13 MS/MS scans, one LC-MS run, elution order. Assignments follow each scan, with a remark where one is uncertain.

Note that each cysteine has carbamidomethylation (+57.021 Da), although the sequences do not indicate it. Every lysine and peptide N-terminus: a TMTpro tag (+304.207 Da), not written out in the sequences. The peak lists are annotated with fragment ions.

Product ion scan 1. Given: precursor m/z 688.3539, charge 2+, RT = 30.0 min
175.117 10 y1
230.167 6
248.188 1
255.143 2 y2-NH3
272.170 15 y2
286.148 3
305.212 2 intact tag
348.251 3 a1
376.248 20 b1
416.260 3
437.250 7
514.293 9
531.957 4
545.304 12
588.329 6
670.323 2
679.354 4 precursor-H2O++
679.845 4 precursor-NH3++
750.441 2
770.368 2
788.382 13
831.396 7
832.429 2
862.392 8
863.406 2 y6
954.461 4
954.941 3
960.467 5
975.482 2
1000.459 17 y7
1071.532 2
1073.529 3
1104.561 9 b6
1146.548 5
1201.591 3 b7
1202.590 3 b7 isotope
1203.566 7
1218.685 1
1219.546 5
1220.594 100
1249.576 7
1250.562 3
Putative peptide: AHFEEWPR
P(correct): 0.45
Alternatives: n/a

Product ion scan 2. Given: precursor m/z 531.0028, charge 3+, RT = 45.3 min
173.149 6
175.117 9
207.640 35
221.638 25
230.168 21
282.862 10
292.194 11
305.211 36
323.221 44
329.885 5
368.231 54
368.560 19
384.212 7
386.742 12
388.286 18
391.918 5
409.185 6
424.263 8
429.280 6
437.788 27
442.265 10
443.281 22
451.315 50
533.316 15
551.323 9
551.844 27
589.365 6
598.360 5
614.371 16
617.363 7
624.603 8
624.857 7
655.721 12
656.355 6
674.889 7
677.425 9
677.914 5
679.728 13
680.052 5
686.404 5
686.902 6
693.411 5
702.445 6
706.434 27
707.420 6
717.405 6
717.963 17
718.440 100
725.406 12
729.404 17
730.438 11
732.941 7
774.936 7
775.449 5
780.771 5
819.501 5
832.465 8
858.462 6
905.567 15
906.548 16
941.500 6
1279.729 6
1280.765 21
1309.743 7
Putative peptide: none found

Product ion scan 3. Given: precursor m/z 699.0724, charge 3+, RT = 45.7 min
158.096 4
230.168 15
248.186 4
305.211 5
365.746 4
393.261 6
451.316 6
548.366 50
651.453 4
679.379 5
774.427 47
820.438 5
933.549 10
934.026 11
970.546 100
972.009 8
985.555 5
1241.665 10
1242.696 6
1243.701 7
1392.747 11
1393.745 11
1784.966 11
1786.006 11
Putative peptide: unidentified

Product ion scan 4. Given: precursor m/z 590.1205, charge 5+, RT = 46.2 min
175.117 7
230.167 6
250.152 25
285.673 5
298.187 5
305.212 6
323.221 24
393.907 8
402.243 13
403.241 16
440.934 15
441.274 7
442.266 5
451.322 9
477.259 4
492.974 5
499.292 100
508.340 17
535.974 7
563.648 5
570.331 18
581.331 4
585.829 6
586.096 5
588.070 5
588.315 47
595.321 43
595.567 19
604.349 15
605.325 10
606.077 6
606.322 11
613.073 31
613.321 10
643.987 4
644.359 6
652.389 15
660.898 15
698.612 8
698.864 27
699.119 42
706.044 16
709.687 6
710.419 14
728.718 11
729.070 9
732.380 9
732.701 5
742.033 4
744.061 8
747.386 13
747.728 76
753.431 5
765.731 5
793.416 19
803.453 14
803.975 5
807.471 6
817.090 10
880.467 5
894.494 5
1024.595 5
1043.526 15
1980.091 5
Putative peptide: none found

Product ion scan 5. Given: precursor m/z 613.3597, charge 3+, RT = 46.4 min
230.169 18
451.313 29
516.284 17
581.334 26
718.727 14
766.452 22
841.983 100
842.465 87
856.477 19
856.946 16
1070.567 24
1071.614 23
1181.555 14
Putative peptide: no reliable match

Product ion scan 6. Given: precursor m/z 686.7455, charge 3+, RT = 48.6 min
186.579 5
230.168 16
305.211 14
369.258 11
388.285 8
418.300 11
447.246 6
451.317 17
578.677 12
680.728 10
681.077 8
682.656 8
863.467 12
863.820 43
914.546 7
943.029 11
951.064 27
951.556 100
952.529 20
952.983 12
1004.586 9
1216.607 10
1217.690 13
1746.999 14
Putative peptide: unknown

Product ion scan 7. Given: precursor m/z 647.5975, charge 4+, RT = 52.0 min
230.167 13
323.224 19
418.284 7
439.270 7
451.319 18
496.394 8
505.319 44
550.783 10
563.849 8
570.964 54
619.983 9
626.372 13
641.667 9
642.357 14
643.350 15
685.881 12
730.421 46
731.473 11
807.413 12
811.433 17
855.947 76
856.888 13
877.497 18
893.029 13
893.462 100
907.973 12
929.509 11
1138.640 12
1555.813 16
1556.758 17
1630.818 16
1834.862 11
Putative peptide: no peptide assigned

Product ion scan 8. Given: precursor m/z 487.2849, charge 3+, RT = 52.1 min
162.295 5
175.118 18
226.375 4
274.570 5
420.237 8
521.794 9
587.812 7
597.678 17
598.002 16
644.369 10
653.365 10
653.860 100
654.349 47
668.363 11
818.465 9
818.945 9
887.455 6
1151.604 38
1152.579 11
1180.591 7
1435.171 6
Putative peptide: no confident match

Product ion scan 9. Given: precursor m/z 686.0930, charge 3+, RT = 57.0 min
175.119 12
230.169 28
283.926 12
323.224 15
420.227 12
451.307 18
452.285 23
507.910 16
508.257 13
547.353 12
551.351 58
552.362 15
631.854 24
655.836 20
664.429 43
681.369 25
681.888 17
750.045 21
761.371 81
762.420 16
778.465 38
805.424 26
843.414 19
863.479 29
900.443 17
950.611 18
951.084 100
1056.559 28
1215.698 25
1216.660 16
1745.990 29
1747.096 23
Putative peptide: none found

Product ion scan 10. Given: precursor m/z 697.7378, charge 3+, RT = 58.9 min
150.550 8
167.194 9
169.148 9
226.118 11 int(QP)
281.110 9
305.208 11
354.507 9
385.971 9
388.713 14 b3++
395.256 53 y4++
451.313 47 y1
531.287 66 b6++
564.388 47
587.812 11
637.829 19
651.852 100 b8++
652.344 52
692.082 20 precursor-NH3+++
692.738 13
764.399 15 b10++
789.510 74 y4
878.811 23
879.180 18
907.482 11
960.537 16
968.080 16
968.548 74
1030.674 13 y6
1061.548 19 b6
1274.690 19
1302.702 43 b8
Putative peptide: RWEVADLQPQLK
P(correct): 0.60
Alternatives: n/a

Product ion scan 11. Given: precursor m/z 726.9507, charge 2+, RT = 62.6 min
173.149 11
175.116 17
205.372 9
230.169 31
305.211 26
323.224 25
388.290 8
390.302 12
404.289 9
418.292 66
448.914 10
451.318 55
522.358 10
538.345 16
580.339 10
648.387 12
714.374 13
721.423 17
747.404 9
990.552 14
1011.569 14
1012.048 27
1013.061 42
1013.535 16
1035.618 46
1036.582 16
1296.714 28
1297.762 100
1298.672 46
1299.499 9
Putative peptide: no reliable match

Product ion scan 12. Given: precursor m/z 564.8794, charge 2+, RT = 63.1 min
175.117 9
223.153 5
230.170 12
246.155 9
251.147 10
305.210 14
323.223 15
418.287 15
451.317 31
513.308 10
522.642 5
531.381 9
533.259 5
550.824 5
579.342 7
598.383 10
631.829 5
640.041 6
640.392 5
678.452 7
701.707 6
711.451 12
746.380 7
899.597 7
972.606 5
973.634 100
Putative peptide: unknown

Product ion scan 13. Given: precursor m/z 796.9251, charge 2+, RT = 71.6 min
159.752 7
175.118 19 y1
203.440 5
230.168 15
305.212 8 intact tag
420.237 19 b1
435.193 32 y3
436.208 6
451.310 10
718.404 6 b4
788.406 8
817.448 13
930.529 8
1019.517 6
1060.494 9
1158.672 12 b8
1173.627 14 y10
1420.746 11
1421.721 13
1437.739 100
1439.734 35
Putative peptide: DINAVLIDMER
P(correct): 0.70
Alternatives: n/a

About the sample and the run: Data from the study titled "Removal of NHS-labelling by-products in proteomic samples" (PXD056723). The study's record names Homo sapiens and Bos taurus. Digestion was done with trypsin. Run on Orbitrap Ascend, fragmented with HCD.